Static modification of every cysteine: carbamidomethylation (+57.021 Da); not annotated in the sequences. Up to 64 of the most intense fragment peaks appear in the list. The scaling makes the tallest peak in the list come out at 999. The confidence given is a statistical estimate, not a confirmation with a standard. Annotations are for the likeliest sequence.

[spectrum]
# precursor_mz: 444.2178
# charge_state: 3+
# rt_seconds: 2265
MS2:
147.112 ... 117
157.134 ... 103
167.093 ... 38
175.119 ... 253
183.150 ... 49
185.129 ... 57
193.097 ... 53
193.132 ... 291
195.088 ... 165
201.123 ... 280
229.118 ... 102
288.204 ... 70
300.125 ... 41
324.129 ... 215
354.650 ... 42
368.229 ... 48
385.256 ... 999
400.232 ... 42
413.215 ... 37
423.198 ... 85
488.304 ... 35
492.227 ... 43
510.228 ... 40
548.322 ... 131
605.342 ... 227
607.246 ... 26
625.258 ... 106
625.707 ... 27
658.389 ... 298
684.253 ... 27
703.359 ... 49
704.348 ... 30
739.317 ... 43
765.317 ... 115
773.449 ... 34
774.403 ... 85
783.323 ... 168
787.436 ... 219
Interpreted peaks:
175.119  y1 +R
288.204  y2 +I
385.256  y3 +P
193.132  y3²⁺
548.322  y4 +Y
605.342  y5 +G
195.088  b2 +GH
324.129  b3 +E
423.198  b4 +V
510.228  b5 +S
625.258  b6 +D
783.323  b8 +TG
368.229  y3-NH3
492.227  b5-H2O
607.246  b6-H2O
354.650  b7-H2O²⁺
765.317  b8-H2O
167.093  a2
201.123  internal EV-CO
229.118  internal EV
Peptide matches: {"GHEVSDTGYPIR": "confident, 99%"}
Mods: none
Chemical formula: C57H87N17O20
Precursor error: +0.2 ppm
Bonds covered: 10 of 11
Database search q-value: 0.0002
Protein's organism: Ramazzottius varieornatus

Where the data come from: Organisms in this study: Ramazzottius varieornatus and Hypsibius exemplaris. Conditions of this sample: material: storage cells; treatment: starved 48 h. Digestion enzyme: trypsin. Instrument = Orbitrap Exploris 480; fragmentation = HCD.